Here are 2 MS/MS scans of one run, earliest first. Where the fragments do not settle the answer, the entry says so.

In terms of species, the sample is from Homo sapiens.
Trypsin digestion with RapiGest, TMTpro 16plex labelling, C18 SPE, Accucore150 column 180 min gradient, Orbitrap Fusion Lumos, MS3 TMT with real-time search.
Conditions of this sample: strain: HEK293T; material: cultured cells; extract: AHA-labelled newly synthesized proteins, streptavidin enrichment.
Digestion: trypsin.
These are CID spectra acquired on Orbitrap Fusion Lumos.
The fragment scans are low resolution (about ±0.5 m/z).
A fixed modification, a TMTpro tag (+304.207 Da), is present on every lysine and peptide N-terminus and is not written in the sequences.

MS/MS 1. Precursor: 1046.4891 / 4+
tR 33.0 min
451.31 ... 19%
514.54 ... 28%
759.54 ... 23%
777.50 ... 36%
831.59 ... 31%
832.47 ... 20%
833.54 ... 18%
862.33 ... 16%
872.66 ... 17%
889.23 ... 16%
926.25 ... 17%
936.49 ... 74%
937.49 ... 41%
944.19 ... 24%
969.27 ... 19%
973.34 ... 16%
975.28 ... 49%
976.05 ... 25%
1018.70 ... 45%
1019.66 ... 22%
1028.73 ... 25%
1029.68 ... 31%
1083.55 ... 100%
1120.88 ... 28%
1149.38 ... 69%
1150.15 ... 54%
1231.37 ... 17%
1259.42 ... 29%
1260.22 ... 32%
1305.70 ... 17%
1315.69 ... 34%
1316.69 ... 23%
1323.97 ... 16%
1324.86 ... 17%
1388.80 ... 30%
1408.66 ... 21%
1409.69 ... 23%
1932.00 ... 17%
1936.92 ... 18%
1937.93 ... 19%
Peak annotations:
  451.31 y1
  514.54 y7²⁺
  831.59 y13²⁺
  862.33 b14²⁺
  889.23 y14²⁺
  944.19 b15²⁺
  975.28 y16²⁺
  1018.70 y17²⁺
  1120.88 y19²⁺
  1149.38 y20²⁺
  1259.42 y22²⁺
  1323.97 y23²⁺
  1409.69 b11
  1932.00 y16-NH3
Sequence: Q(deam)GSGSSQPM(ox)EVQEGYGFGSGDDPYSSAEPHVSGVK - 20%; else QGSGSSQPM(ox)EVQEGYGFGSGDDPYSSAEPHVSGVK with an M+1 precursor - 15%; else QGSGSSQ(deam)PM(ox)EVQEGYGFGSGDDPYSSAEPHVSGVK - 10%; else QGSGSSQPM(ox)EVQ(deam)EGYGFGSGDDPYSSAEPHVSGVK - 10%
Precursor neutral mass: 4181.927 Da

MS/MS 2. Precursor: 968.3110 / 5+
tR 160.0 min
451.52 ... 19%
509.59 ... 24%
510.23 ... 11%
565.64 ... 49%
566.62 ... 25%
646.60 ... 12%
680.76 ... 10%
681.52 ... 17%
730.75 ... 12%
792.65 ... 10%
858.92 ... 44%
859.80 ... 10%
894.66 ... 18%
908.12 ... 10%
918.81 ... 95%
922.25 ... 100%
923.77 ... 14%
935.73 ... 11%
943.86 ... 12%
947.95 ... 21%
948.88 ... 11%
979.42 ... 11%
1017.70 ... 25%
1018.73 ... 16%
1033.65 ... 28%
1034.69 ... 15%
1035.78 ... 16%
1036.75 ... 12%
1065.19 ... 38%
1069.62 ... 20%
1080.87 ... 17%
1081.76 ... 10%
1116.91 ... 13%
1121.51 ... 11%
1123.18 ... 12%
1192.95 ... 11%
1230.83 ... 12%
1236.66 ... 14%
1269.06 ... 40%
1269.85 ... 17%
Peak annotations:
  451.52 y1
  509.59 y6²⁺
  565.64 y2
  646.60 b3
  680.76 y9²⁺
  792.65 y4
  1017.70 y6
  1018.73 y6 isotope
  1065.19 y27³⁺
  1192.95 y31³⁺
  1236.66 y32³⁺
  1269.06 y33³⁺
Sequence: DLIADSN(deam)PMVVANAVAALSEISESHPNSNLLDLNPQNINK - 35%; else DLIADSNPMVVANAVAALSEISESHPNSNLLDLNPQNINK with an M+1 precursor - 10%; else DLIADSNPMVVAN(deam)AVAALSEISESHPNSNLLDLNPQNINK - 10%; else DLIADSNPMVVANAVAALSEISESHPNSNLLDLN(deam)PQNINK - 5%
Precursor neutral mass: 4836.519 Da